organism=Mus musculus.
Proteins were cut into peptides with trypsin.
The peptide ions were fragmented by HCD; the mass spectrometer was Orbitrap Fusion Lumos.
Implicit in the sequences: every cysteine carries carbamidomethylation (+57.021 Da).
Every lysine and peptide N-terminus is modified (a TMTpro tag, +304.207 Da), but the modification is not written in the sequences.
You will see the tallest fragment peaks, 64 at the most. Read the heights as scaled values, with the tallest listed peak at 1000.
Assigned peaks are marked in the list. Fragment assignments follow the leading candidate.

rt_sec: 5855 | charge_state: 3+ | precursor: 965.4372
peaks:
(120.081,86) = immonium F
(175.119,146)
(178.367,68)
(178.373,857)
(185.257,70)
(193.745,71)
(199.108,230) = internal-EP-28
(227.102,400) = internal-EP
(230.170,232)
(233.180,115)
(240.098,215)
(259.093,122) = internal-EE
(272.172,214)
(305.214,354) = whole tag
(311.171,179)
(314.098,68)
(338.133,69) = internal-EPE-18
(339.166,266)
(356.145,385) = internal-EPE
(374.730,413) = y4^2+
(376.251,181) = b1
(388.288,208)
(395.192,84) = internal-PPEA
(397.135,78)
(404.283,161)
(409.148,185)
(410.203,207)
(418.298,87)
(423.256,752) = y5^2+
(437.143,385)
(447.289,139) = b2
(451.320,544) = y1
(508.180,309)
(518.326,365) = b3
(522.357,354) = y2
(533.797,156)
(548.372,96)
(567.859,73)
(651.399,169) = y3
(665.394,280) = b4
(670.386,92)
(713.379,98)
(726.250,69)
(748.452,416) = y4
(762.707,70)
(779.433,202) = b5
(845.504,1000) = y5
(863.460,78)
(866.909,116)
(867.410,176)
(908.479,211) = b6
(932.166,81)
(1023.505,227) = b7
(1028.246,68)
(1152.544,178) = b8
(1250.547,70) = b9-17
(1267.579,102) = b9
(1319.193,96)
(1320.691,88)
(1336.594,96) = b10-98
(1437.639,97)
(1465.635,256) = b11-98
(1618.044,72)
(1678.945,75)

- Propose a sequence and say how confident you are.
    AAAFNEDEDS(ph)EPEEMPPEAK, confident

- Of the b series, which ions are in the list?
  b1, b2, b3, b4, b5, b6, b7, b8 and b9.

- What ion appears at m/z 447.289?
  You are looking at b2 at m/z 447.289, which corresponds to the first 2 residues (AA), charge 1+.

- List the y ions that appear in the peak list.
  y1, y2, y3, y4 and y5.